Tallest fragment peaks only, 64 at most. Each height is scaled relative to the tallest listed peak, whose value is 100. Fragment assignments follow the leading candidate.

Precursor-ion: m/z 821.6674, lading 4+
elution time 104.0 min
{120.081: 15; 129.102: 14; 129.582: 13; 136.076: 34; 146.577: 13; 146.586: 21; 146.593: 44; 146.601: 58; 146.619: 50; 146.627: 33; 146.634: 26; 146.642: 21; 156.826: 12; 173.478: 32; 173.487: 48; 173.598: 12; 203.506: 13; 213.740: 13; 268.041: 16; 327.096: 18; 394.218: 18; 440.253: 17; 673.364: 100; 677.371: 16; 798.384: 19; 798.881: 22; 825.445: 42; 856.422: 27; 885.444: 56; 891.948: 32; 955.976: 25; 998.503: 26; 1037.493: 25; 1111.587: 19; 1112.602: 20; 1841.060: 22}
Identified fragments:
m/z 673.364: y6
m/z 885.444: y8
m/z 136.076: imm(Y)
m/z 891.948: y16++
m/z 856.422: y15++
m/z 998.503: b9
m/z 1037.493: y18++
m/z 955.976: y17++
m/z 798.881: y14-NH3++ M+1
m/z 1111.587: b10
m/z 798.384: y14-NH3++
m/z 440.253: int PTLQ
Call: [+42.0106]-MEGAKPTLQLVYQAVQALYHDPDPSGKER (prob. 90%)
Chemical formula: C145H227N39O46S; Matched intensity: 40%; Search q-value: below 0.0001; Protein: Transportin-3 (TNPO3, Q9Y5L0); Location: 1-29; Neutral mass: 3282.640 Da

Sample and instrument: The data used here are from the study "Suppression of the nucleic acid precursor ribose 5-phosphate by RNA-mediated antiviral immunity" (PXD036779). Organism: Homo sapiens. Conditions of this sample: strain: HEK293 (PKR suppressed); material: cells; time: 48 h after transfection; extract: GFP-Trap pull-down, tryptic digest. enzyme=trypsin. Data acquired on Orbitrap Fusion.